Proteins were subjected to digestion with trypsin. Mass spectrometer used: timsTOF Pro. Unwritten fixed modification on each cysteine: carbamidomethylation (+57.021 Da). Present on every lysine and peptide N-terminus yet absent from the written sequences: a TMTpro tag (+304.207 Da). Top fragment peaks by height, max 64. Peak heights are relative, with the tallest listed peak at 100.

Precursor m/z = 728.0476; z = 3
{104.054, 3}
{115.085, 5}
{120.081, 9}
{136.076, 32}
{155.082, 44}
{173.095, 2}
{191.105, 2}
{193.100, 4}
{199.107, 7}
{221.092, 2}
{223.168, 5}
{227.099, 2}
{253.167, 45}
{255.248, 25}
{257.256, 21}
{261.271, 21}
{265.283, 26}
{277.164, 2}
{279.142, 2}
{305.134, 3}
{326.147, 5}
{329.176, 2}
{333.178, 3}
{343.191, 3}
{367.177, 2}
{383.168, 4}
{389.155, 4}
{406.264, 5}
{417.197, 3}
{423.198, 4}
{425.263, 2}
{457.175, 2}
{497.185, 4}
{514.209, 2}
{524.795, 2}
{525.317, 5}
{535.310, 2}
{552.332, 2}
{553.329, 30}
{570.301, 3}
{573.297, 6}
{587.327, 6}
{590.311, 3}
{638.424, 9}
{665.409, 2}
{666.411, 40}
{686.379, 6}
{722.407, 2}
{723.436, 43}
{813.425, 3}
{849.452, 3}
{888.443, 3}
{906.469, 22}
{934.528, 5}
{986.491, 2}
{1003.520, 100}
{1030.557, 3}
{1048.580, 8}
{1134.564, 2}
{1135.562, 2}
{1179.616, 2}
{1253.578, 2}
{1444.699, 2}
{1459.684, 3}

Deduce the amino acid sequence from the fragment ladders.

Neutral precursor mass: 2181.121 Da, from m/z 728.0476 at charge 3+.

y ions read from the C-terminal end; the starting point is water plus a proton (19.018):
y2 191.105: +172.087 = a mass that would fit A + T
y4 417.197: +226.092 = a mass that would fit E + P
y5 573.297: +156.100 = R
y6 686.379: +113.082 = L/I
y7 849.452: +163.073 = Y
y8 906.469: +57.017 = G
y9 1003.520: +97.051 = P
y10 1134.564: +131.044 = M
y 1459.684: +325.120 = a gap (residues unknown)
Step from the final y ion to the whole peptide (MH+): 722.44 = a gap (residues unknown)

The b series goes from the N-terminus, and its starting value is a proton (1.007):
b1 406.264: +405.257 = T with the terminal +304.21
b2 553.329: +147.065 = F
b3 666.411: +113.082 = L/I
b4 723.436: +57.025 = G
b 934.528: +211.092 = a mass that would fit N + P
b 1048.580: +114.052 = N
b 1179.616: +131.036 = M

From these steps alone: TFLG(211.092 Da)NMPGYLR(226.092 Da)(172.087 Da). Each L may be isoleucine.

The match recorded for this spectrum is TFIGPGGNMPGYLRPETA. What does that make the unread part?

PGG weighs 211.096, for the gap of 211.092.
PE weighs 226.095, for the gap of 226.092.
TA weighs 172.085, for the gap of 172.087.
Peptide mass: 2181.121 Da (calculated).

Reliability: 99%
Peaks accounted for: 1003.520 y9, 155.082 int(GP), 723.436 b4, 666.411 b3, 136.076 imm. Y, 553.329 b2, 906.469 y8, 638.424 a3, 120.081 imm. F, 1048.580 b8, 686.379 y6, 587.327 int(PGYLR), 573.297 y5, 326.147 int(PGGN), 406.264 b1, 934.528 b7, 1459.684 y14, 1030.557 b8-H2O, 104.054 imm. M, 417.197 y4, 888.443 y8-H2O, 849.452 y7, 221.092 int(GY), 535.310 b2-H2O, 986.491 y9-NH3, 1179.616 b9, 1134.564 y10, 191.105 y2, 173.095 y2-H2O